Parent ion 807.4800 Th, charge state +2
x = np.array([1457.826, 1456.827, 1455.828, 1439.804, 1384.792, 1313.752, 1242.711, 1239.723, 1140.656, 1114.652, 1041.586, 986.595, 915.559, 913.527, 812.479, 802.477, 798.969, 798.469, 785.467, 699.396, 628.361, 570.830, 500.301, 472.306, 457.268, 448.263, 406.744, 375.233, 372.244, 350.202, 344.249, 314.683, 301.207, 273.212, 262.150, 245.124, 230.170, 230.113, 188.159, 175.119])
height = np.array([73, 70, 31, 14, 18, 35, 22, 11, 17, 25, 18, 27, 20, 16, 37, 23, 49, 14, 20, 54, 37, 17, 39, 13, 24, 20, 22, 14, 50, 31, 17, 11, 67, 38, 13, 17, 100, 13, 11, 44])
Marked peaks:
m/z 175.12: y_1 +R
m/z 262.15: y_2 +S
m/z 375.23: y_3 +I
m/z 802.48: y_7
m/z 915.56: y_8 +I
m/z 986.60: y_9 +A
m/z 1114.65: y_10 +Q
m/z 1242.71: y_11 +Q
m/z 1313.75: y_12 +A
m/z 301.21: b_1 +[+229.1629]-A
m/z 372.24: b_2 +A
m/z 500.30: b_3 +Q
m/z 628.36: b_4 +Q
m/z 699.40: b_5 +A
m/z 812.48: b_6 +I
m/z 913.53: b_7 +T
m/z 1041.59: b_8 +Q
m/z 1140.66: b_9 +V
m/z 1239.72: b_10 +V
m/z 245.12: y_2-NH3
m/z 273.21: a_1
m/z 344.25: a_2
m/z 472.31: a_3
m/z 798.47: parent-H2O++
m/z 798.97: parent-NH3++
m/z 230.11: int(TQ)
m/z 230.17: intact tag
First choice: [+229.1629]-AAQQAITQVVISR
Assignment confidence: 0.99
Mods: a TMT 6/10/11-plex tag on the N-terminus
Cleavages seen: 12 of 12
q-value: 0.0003
Protein: Sidoreflexin (SFXN1, A0A8V0YEH8)
Location: 263-275
Order not fixed by the main ion series: none

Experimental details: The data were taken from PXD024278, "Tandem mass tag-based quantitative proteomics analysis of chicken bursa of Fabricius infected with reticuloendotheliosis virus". Species: Gallus gallus. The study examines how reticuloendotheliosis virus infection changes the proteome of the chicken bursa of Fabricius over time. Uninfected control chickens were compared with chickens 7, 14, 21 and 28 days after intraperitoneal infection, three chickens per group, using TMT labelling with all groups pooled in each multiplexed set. The digestion used trypsin. Mass spectrometer Q Exactive Plus, fragmentation HCD.